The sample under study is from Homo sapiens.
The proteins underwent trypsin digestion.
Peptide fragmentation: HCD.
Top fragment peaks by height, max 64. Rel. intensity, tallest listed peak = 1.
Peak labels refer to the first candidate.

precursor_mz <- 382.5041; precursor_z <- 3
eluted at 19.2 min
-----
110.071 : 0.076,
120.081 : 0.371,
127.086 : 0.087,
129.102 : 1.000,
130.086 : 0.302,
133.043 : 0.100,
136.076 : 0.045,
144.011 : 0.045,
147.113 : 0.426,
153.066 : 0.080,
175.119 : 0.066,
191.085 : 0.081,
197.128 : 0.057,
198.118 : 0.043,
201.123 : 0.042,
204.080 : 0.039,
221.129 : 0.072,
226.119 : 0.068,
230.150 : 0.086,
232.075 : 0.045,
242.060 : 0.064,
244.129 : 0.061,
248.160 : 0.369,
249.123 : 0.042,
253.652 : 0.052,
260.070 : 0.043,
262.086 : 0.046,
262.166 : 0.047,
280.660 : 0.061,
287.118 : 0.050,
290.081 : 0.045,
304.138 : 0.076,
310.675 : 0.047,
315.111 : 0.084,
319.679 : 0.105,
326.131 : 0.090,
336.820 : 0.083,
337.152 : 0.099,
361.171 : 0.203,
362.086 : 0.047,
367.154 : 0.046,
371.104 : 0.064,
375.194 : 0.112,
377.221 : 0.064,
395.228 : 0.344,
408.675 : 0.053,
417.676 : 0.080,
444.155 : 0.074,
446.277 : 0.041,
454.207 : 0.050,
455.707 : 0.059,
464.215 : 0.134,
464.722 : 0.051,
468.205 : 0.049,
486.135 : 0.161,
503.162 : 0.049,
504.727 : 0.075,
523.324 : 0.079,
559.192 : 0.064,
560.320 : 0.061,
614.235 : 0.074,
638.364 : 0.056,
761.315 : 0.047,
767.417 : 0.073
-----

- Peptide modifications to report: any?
  Yep: oxidation on M1 and carbamidomethylation on C3.

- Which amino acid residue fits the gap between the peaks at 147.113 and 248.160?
  The step is 101.047; threonine (T) has residue mass 101.048 and matches it.

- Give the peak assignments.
  147.113 = y1, 248.160 = y2, 395.228 = y3, 198.118 = y3++, 523.324 = y4, 262.166 = y4++, 319.679 = y5++, 464.215 = y7++, 129.102 = y1-H2O, 130.086 = y1-NH3, 230.150 = y2-H2O, 377.221 = y3-H2O, 253.652 = y4-NH3++, 310.675 = y5-H2O++, 375.194 = y6-H2O++, 315.111 = b3-CH4SO, 444.155 = b4-CH4SO, 191.085 = a2, 361.171 = p-CH4SO+++, 120.081 = F immonium, 133.043 = C(cam) immonium

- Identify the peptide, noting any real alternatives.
  M[+15.9949]AC[+57.0215]EDKFTK - 99%